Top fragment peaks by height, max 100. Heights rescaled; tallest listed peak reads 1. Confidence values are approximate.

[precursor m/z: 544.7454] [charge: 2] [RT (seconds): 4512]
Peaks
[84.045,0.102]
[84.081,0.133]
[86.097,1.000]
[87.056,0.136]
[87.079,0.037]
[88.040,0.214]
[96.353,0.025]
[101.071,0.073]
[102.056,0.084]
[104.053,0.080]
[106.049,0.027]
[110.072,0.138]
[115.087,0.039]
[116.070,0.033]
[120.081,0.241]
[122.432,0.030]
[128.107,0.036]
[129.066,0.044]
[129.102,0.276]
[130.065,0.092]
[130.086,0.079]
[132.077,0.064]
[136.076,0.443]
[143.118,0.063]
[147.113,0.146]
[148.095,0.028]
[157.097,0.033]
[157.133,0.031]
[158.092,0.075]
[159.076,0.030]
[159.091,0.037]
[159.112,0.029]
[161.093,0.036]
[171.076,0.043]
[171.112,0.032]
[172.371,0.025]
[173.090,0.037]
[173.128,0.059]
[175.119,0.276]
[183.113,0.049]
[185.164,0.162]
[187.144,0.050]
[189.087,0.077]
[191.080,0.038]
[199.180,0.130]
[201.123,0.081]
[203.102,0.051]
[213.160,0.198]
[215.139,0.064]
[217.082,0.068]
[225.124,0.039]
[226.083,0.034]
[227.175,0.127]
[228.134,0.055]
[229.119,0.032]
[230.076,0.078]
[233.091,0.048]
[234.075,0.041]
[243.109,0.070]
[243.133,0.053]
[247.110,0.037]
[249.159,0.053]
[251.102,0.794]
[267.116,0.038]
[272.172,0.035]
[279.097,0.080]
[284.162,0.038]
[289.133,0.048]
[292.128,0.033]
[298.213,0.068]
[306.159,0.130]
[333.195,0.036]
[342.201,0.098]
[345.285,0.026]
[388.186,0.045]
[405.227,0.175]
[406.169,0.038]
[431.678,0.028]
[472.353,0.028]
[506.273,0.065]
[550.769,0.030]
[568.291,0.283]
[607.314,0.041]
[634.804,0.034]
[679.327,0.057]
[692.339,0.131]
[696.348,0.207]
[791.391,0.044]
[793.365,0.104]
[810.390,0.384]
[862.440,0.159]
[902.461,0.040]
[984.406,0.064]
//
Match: DYNQYVMR
Certainty: 0.99
PTMs: none
Theoretical neutral mass: 1087.4757 Da
Precursor error: +0.5 ppm
Bonds covered: 6 of 7
Precursor neutral mass: 1087.476 Da
Order taken from the database: D1-Y2
Fragment matches:
ion	m/z
y1	175.119
y2	306.159
y3	405.227
y4	568.291
y5	696.348
y6	810.390
b2	279.097
y1-17	158.092
y2-17	289.133
y5-17	679.327
y6-17	793.365
a1	88.040
a2	251.102
internal YNQ	406.169
imm. Q-17	84.045
imm. N	87.056
imm. Q	101.071
imm. M	104.053
imm. Y	136.076

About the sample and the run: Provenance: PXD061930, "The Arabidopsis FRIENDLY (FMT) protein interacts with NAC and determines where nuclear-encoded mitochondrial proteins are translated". The material is from Arabidopsis thaliana. The study asks which proteins are near the Arabidopsis FRIENDLY (FMT) protein during translation, using TurboID proximity labelling. Seedlings expressing Turbo-FMT or the Turbo-YFP control were labelled with biotin, with or without prior cycloheximide to block translation. Biotinylated proteins were purified and identified by LC-MS/MS. Recorded for this sample: material: seedlings; time: 8 days growth, 6 h biotin labelling; medium: liquid medium; extract: streptavidin-purified biotinylated proteins, on-bead trypsin digest. Enzymatic digestion was performed using trypsin. Spectra from Q Exactive Plus.